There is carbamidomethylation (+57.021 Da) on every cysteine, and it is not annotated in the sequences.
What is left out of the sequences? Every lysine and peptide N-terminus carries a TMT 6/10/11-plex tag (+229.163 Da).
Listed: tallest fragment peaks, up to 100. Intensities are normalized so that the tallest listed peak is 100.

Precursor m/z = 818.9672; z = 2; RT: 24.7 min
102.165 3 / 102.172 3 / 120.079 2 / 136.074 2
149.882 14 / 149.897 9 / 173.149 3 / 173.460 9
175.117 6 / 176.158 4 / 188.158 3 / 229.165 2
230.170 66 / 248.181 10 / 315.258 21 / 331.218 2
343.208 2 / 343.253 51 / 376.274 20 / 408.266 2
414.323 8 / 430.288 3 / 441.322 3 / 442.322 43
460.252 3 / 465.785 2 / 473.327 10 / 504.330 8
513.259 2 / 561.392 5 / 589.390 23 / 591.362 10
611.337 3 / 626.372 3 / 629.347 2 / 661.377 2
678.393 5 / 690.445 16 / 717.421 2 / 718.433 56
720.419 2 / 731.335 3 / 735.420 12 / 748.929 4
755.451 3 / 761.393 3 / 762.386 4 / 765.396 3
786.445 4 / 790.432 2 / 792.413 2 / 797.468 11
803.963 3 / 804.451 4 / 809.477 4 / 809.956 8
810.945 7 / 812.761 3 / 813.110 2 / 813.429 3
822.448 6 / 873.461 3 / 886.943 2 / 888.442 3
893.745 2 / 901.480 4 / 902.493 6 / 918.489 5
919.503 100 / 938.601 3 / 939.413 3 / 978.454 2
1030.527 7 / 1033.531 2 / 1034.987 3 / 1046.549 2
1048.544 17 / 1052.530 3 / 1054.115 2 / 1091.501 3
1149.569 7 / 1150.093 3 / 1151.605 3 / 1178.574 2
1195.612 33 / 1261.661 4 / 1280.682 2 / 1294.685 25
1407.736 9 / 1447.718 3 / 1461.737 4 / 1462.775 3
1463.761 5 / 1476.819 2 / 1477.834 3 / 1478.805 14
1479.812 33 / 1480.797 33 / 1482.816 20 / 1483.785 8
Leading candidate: LVFEPSGSSQK
How sure: secure, 99%
Mods: only the fixed ones; Monoisotopic mass: 1635.9238 Da; Cleavages seen: 10 of 10; Neutral mass: 1635.920 Da
Peak annotations: imm. F at 120.079, whole tag at 230.170, a1 at 315.258, b1 at 343.253, y1 at 376.274, a2 at 414.323, b2 at 442.322, y7++ at 460.252, y2 at 504.330, a3 at 561.392, b3 at 589.390, y3 at 591.362, y4-NH3 at 661.377, y4 at 678.393, b4 at 718.433, y5 at 735.420, b5-H2O at 797.468, precursor-H2O++ at 809.956, y6 at 822.448, y7-H2O at 901.480, y7 at 919.503, y8-H2O at 1030.527, y8 at 1048.544, y9-NH3 at 1178.574, y9 at 1195.612, b10 at 1261.661, y10 at 1294.685

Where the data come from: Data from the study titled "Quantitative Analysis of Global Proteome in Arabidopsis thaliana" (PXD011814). Source organism: Arabidopsis thaliana. Experimental condition: material: seedling. Digested with trypsin. Note that the data were acquired on Q Exactive with HCD fragmentation.